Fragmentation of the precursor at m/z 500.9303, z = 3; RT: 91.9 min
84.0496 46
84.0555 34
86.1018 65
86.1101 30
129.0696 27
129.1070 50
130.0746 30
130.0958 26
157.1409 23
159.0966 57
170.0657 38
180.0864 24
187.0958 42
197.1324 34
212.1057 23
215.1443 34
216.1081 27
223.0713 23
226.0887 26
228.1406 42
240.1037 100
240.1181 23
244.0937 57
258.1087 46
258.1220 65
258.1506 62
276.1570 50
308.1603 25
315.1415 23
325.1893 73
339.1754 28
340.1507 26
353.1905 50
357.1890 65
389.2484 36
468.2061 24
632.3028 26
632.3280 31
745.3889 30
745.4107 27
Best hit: EQIAWQLNEIEK
Reliability: probable, 90%
Lower-ranked matches: none
PTMs: none
Monoisotopic mass: 1499.7620 Da
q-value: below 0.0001
Stretches of unproven order: E1-Q2, I3-Q6, N8-E9, E11-K12
Peak annotations: b2-H2O = 240.10, y2-H2O = 258.15, y2 = 276.16, b3-H2O = 353.19, b2 = 258.11, y3 = 389.25, y5 = 632.33, y6 = 745.41, y5-NH3++ = 308.16

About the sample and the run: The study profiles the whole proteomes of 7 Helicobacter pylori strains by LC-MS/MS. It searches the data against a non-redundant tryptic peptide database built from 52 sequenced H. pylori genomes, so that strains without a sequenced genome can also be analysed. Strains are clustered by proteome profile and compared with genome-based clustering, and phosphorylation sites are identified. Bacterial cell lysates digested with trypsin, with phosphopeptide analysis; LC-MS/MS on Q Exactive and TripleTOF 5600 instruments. The sample: organism: Helicobacter pylori. Proteins were cut into peptides with trypsin.